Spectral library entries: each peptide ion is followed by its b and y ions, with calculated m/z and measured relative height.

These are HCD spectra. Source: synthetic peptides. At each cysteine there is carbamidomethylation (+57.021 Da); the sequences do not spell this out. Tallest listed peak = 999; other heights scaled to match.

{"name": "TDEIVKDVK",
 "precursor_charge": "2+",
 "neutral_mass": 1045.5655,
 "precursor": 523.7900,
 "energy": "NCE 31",
 "peaks": [[147.113, 290, "y1"], [217.082, 430, "b2"], [246.181, 999, "y2"], [346.124, 490, "b3"], [361.208, 80, "y3"], [415.753, 190, "y7(2+)"], [459.209, 120, "b4"], [473.266, 190, "y8(2+)"], [489.303, 130, "y4"], [558.277, 90, "b5"], [588.372, 410, "y5"], [701.456, 270, "y6"], [801.399, 769, "b7"], [830.498, 330, "y7"], [945.525, 60, "y8"]]}

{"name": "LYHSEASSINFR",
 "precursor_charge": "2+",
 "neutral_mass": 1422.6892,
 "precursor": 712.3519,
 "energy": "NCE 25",
 "peaks": [[322.187, 10, "y2"], [414.214, 290, "b3"], [436.230, 20, "y3"], [501.246, 50, "b4"], [574.278, 999, "y10(2+)"], [630.288, 60, "b5"], [636.346, 20, "y5"], [655.810, 190, "y11(2+)"], [701.325, 50, "b6"], [723.378, 110, "y6"], [794.416, 170, "y7"], [923.458, 170, "y8"], [1010.490, 500, "y9"], [1147.549, 60, "y10"]]}

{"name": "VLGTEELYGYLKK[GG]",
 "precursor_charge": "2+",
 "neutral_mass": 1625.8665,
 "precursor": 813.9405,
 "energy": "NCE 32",
 "peaks": [[213.160, 400, "b2"], [261.156, 390, "y1"], [270.181, 160, "b3"], [371.229, 90, "b4"], [389.251, 809, "y2"], [500.271, 40, "b5"], [502.335, 490, "y3"], [629.314, 120, "b6"], [665.398, 230, "y4"], [679.354, 40, "y10(2+)"], [707.864, 40, "y11(2+)"], [722.420, 949, "y5"], [742.398, 70, "b7"], [764.406, 60, "y12(2+)"], [885.483, 999, "y6"], [962.483, 10, "b9"], [998.567, 460, "y7"], [1125.546, 10, "b10"], [1127.609, 360, "y8"], [1238.630, 50, "b11"], [1256.652, 270, "y9"], [1357.700, 130, "y10"], [1414.721, 629, "y11"], [1527.805, 40, "y12"]]}

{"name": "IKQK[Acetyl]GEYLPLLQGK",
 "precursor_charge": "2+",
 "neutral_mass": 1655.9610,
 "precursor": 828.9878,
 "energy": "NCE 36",
 "peaks": [[147.113, 170, "y1"], [204.134, 360, "y2"], [242.186, 180, "b2"], [332.193, 310, "y3"], [370.245, 250, "b3"], [445.277, 360, "y4"], [540.350, 40, "b4"], [558.361, 80, "y5"], [597.372, 20, "b5"], [655.414, 999, "y6"], [726.414, 30, "b6"], [768.498, 150, "y7"], [889.478, 230, "b7"], [931.561, 80, "y8"], [1002.562, 180, "b8"], [1099.615, 80, "b9"], [1117.625, 170, "y10"], [1212.699, 100, "b10"], [1287.731, 100, "y11"]]}